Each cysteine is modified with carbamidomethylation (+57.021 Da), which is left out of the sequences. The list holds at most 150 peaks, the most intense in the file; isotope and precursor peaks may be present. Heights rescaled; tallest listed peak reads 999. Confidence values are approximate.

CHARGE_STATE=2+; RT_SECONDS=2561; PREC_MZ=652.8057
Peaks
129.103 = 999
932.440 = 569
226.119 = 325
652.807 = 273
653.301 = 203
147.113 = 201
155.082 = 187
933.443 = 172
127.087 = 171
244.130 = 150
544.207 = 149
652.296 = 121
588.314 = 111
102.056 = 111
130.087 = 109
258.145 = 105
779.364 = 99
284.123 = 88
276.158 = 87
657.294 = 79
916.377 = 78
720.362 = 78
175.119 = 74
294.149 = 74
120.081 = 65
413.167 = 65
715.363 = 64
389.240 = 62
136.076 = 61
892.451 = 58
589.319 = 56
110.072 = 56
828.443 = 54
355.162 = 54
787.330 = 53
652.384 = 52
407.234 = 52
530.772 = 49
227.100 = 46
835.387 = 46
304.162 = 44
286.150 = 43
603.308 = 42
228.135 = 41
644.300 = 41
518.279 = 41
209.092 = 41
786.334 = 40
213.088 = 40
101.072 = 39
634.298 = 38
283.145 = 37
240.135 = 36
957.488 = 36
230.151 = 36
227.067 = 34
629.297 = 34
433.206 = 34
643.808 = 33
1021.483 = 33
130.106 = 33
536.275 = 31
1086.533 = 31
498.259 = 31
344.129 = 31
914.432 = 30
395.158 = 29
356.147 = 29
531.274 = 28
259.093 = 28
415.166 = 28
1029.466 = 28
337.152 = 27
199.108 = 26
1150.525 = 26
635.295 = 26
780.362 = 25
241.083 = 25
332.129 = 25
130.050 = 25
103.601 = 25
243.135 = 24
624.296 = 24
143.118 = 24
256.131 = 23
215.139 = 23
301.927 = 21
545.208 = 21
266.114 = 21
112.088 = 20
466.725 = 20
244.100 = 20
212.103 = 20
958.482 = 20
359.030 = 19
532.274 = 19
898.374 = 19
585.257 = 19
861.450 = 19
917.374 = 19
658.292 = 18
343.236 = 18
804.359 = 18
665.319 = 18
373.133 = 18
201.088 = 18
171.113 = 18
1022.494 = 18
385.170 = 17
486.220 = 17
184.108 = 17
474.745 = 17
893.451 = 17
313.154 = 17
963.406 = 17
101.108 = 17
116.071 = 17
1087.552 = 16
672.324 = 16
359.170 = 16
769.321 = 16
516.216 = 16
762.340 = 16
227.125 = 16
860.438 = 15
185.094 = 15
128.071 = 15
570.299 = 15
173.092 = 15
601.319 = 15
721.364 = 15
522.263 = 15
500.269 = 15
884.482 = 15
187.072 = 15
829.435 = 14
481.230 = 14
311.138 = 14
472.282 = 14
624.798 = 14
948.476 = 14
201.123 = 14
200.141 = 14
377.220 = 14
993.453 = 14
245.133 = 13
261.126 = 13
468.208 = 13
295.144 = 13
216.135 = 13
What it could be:
* GPEEINEELM(ox)K, probability 0.99
Chemical formula: C54H89N13O22S | Intensity explained: 41% | From protein: Cytosolic phospholipase A2 (PLA2G4A, P47712) | Position in protein: 247-257 | Species: Homo sapiens | Measured neutral mass: 1303.597 Da | Order not shown by the fragments: none
Assignments:
* 101.108 = Imm-K
* 102.056 = Imm-E
* 127.087 = a2
* 129.103 = y1-H2O
* 130.087 = y1-NH3
* 130.106 = y1-H2O isotope
* 147.113 = y1
* 155.082 = b2
* 230.151 = y2-CH4SO
* 256.131 = a3
* 266.114 = b3-H2O
* 284.123 = b3
* 294.149 = y2
* 343.236 = y3-CH4SO
* 356.147 = internal-PEE
* 373.133 = internal-NEE
* 385.170 = a4
* 395.158 = b4-H2O
* 407.234 = y3
* 413.167 = b4
* 486.220 = internal-EEIN
* 536.275 = y4
* 601.319 = y5-CH4SO
* 624.296 = y10++
* 624.798 = y10++ isotope
* 643.808 = precursor-H2O++
* 644.300 = precursor-NH3++
* 652.807 = precursor++
* 665.319 = y5
* 715.363 = y6-CH4SO
* 762.340 = y6-NH3
* 779.364 = y6
* 780.362 = y6 isotope
* 828.443 = y7-CH4SO
* 892.451 = y7
* 893.451 = y7 isotope
* 898.374 = b8
* 957.488 = y8-CH4SO
* 993.453 = b9-H2O
* 1021.483 = y8
* 1022.494 = y8 isotope
* 1086.533 = y9-CH4SO
* 1150.525 = y9

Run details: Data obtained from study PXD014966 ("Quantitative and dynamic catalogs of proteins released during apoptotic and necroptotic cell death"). The sample originates from Homo sapiens. Sample details: time: 7 h; method: label-free. The protease used was trypsin. Which fragmentation method? HCD.